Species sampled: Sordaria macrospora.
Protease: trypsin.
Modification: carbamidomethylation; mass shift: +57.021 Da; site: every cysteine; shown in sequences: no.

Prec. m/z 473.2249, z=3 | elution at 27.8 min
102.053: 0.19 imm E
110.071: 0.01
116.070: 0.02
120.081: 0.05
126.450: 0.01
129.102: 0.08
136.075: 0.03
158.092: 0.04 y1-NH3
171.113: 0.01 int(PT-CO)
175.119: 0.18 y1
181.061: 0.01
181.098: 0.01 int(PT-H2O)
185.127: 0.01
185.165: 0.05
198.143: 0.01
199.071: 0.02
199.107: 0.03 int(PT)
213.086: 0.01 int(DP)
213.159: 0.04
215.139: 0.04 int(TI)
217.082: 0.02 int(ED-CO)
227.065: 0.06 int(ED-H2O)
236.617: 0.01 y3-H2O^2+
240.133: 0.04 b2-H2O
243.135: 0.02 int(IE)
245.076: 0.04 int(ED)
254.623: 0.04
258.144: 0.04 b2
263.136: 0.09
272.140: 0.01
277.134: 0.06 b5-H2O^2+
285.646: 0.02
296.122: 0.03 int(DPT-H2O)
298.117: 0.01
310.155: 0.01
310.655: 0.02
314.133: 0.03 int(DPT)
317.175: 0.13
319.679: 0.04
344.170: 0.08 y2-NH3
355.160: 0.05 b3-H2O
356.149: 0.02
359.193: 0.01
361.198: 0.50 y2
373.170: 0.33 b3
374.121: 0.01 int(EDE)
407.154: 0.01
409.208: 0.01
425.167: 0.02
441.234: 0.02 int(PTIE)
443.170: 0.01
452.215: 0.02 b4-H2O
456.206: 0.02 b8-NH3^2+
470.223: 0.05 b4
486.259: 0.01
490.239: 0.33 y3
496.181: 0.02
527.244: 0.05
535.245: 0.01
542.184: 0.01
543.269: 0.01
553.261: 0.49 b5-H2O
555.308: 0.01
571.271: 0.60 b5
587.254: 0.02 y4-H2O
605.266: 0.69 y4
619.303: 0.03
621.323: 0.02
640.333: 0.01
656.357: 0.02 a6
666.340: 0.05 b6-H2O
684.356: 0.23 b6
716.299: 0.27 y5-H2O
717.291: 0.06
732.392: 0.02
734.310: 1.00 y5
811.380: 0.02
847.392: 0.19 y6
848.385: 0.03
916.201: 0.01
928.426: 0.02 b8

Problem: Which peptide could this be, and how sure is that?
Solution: {"KEDPTIEDEWR": "99%"}

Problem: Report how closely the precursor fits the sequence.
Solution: m/z calculated: 473.2247. Resulting error: +0.5 ppm.